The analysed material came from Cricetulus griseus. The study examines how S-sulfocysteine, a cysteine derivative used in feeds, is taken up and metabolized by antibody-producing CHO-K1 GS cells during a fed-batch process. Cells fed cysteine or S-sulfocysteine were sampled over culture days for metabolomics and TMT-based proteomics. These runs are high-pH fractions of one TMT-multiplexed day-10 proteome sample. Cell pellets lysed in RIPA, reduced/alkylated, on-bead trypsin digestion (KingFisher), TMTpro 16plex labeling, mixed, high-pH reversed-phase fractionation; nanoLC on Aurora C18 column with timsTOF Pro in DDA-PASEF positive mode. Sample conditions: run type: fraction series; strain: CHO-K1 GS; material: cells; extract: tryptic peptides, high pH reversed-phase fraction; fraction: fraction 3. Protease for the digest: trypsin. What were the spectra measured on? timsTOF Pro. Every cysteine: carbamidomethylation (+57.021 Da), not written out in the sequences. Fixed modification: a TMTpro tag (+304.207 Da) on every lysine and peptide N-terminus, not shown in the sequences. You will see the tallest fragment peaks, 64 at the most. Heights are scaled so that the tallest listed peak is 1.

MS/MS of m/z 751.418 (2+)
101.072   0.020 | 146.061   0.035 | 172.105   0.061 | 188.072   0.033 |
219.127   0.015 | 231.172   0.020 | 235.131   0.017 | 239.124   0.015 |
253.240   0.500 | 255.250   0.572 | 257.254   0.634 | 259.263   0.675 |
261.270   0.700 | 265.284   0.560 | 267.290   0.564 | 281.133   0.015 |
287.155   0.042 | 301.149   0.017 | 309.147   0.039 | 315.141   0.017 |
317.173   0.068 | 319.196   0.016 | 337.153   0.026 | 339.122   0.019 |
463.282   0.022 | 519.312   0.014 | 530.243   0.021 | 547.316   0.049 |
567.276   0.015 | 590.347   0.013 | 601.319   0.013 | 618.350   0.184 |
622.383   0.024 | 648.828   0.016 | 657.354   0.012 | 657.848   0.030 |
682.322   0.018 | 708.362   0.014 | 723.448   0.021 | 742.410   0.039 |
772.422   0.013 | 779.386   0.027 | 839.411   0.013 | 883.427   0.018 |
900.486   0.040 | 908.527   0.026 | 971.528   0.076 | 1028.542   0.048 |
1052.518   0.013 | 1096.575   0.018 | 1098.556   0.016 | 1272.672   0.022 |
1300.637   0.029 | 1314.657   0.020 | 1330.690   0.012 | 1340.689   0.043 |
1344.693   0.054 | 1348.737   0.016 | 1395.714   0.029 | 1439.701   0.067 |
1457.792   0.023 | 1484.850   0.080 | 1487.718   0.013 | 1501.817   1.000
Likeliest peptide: TGMGGATGNK (confidence 90%)
Formula: C50[13C]14H110N14[15N]4O20S
Calculated mass: 1500.8216 Da
Bonds covered: 5 of 9
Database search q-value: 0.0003
Observed mass: 1500.821 Da
Stretches of unproven order: A6-T7, G8-K10
Assignments: 1501.817: precursor | 742.410: precursor-H2O++ | 908.527: y7 | 622.383: y3 | 463.282: b2 | 1096.575: y9 | 708.362: b5